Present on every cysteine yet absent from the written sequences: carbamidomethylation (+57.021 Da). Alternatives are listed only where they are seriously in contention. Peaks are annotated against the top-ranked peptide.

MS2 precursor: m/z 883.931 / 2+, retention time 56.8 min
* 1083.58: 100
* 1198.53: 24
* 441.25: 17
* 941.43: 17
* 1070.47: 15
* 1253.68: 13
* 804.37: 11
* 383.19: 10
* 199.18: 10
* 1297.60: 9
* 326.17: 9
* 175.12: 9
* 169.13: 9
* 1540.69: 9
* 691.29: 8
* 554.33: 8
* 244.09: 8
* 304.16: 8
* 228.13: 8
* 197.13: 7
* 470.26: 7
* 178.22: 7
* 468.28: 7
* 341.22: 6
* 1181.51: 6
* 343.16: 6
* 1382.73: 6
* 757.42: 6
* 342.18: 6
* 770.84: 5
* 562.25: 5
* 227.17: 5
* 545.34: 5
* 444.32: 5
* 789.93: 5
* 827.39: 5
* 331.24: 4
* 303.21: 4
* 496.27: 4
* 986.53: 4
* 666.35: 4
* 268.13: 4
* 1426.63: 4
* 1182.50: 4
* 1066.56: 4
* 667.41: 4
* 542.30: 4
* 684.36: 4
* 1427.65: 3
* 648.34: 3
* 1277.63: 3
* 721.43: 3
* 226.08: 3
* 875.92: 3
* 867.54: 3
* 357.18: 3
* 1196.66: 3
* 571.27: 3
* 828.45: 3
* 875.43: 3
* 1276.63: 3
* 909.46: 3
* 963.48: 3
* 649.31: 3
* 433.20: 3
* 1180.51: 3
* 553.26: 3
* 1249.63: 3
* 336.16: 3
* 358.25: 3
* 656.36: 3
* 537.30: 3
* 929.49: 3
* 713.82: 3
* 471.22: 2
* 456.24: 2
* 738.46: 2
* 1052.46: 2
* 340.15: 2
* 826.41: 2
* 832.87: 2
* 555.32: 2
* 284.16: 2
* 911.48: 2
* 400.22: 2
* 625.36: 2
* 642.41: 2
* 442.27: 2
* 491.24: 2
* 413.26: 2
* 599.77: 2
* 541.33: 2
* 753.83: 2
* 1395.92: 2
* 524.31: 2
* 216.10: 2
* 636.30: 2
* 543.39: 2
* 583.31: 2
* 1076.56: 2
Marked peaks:
mz,ion
175.12,y1+ +R
304.16,y2+ +E
433.20,y3+ +E
562.25,y4+ +E
691.29,y5+ +E
804.37,y6+ +L
941.43,y7+ +H
471.22,y7++
1070.47,y8+ +E
1198.53,y9+ +Q
599.77,y9++
1297.60,y10+ +V
649.31,y10++
1426.63,y11+ +E
713.82,y11++
1540.69,y12+ +N
770.84,y12++
827.39,y13++ +L
227.17,b2+ +LL
341.22,b3+ +N
470.26,b4+ +E
963.48,b8+
1076.56,b9+ +L
1052.46,y8-H2O+
1180.51,y9-H2O+
1181.51,y9-NH3+
199.18,a2+
442.27,a4+
875.43,p-NH3++
343.16,int(NEV)
357.18,int(LNE)
Best candidate: LLNEVQEHLEEEER, probability 99%
Chemical formula: C74H119N21O29 | Calculated monoisotopic mass: 1765.8483 Da | Bonds covered: 13 of 13 | Species: Homo sapiens | Observed mass: 1765.847 Da | Order taken from the database: none
Likely interfering peptide: TSPVEGLPGTAPDLEKR/2 at m/z 883.97, with y2+ 303.21, y4+ 545.34, b6+ 571.27, b7+ 684.36, y6+ 757.42, y9+ 986.53, y10+ 1083.58, y11+ 1196.66, y12+ 1253.68, y13+ 1382.73

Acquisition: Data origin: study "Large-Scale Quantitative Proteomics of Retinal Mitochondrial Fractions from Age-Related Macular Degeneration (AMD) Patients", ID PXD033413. Organism of origin: Homo sapiens. Sample details: material: retinal pigment epithelium, organelle-enriched fraction; clinical group: early AMD (Minnesota Grading System stage 2). Proteins were cut into peptides with trypsin. Measurements were performed with Orbitrap Fusion Lumos as the instrument.